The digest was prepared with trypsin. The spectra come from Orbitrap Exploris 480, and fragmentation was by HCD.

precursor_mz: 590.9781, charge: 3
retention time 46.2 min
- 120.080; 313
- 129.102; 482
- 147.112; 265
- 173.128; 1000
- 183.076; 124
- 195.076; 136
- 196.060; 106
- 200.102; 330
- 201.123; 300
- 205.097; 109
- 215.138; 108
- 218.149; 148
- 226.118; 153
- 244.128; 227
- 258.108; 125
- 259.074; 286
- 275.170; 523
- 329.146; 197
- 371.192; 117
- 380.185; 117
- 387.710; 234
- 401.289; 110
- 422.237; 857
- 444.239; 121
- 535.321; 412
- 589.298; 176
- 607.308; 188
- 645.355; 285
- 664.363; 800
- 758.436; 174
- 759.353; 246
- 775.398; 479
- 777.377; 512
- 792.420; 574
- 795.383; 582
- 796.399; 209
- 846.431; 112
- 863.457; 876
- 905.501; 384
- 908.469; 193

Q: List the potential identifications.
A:
  SLDKYSTIAQEIFGAK	0.99

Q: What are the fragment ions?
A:
147.112 → y1 +K
218.149 → y2 +A
275.170 → y3 +G
422.237 → y4 +F
535.321 → y5 +I
664.363 → y6 +E
792.420 → y7 +Q
863.457 → y8 +A
201.123 → b2 +SL
444.239 → b4 +DK
607.308 → b5 +Y
795.383 → b7 +ST
908.469 → b8 +I
129.102 → y1-H2O
775.398 → y7-NH3
387.710 → y7-H2O 2+
846.431 → y8-NH3
589.298 → b5-H2O
777.377 → b7-H2O
173.128 → a2
200.102 → int(AQ)
205.097 → int(FG)
215.138 → int(TI)
244.128 → int(DK)
258.108 → int(QE)
329.146 → int(AQE)
371.192 → int(QEI)
120.080 → immonium F

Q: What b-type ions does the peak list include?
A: b2, b4, b5, b7 and b8.

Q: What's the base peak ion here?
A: The peak at m/z 173.128 comes from a2, that is, the first 2 residues (SL), charge 1+, minus CO.

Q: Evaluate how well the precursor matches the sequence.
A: The m/z calculates to 590.9806, so the error is -4.2 ppm.

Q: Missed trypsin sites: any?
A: 1, after K4.